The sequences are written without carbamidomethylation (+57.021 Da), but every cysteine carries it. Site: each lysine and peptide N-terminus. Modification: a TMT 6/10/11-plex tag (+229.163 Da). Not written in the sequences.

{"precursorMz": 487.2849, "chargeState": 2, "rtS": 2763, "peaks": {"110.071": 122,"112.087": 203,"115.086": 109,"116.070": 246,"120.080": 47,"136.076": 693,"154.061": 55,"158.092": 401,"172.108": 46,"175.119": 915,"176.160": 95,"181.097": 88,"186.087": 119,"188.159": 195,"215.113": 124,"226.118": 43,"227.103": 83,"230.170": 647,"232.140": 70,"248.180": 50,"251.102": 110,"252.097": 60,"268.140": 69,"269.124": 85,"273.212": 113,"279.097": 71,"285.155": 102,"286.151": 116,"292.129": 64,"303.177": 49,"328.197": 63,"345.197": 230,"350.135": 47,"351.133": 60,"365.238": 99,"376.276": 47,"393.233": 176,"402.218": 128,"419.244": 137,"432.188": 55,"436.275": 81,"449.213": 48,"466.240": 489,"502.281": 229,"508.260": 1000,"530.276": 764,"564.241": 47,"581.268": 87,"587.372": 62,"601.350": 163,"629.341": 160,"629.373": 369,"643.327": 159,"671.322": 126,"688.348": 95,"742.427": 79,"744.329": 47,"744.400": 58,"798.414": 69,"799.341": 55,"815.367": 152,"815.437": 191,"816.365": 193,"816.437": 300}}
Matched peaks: imm R-NH3 (112.087); y1-NH3 (158.092); y1 (175.119); y2-NH3 (215.113); intact tag (230.170); y2 (232.140); int GQV (285.155); y3-NH3 (328.197); b1 (345.197); b2 (402.218); a3 (502.281); b3 (530.276); a4 (601.350); b4 (629.341); y6 (629.373); b5 (742.427)
First choice: DGQVLGR, probability 0.99
Modifications: only the fixed ones | Elemental formula: C38[13C]4H73N12[15N]O13 | Monoisotopic mass: 972.5555 Da | Explained intensity: 41% | Bond coverage: 6 of 6 | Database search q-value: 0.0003 | Neutral mass: 972.555 Da

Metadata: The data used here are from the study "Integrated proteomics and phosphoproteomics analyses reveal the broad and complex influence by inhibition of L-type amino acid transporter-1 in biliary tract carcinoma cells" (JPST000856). The sample originates from Homo sapiens. Recorded for this sample: strain: KKU-213; material: biliary tract cancer cells; extract: whole proteome. Cleavage enzyme: trypsin. Which instrument? Q Exactive.